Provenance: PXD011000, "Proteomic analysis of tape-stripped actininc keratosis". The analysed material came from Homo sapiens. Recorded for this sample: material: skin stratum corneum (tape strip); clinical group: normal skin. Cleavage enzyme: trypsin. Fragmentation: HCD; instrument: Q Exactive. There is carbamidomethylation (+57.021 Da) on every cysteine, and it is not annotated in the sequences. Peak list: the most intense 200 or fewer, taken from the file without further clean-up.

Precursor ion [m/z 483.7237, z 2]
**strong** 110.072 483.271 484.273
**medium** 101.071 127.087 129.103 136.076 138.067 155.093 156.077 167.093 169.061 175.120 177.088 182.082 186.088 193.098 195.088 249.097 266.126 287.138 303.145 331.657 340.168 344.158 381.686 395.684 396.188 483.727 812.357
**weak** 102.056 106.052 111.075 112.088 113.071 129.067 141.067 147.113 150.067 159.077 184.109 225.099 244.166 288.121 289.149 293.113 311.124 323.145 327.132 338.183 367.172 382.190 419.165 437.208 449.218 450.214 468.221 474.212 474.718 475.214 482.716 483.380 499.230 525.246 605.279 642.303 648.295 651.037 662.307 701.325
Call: HQTTHGQTG
Match probability: 98%
Other contenders: none close
Formula: C38H59N15O15
Monoisotopic mass: 965.4315 Da
Precursor error: +1.4 ppm
Intensity explained: 50%
From protein: Filaggrin-2 (FLG2, Q5D862)
Species: Homo sapiens
Cleavage: one end was not made by the enzyme
Order not shown by the fragments: H1-Q2, T8-G9
Ion assignments: 101.071 imm. Q, 110.072 imm. H, 111.075 imm. H+i, 159.077 y2-H2O, 167.093 int HG-CO, 177.088 y2, 186.088 int GQ, 195.088 int HG, 249.097 b2-NH3, 266.126 b2, 287.138 y3-H2O, 288.121 y3-NH3, 303.145 b5²⁺, 323.145 b6-NH3²⁺, 331.657 b6²⁺, 344.158 y4-H2O, 367.172 b3, 395.684 b7²⁺, 396.188 b7²⁺+i, 437.208 b8-H2O²⁺, 450.214 b4-H2O, 468.221 b4, 474.718 p-H2O²⁺, 475.214 p-NH3²⁺, 483.727 p²⁺, 499.230 y5, 605.279 b5, 662.307 b6, 701.325 y7, 812.357 y8-NH3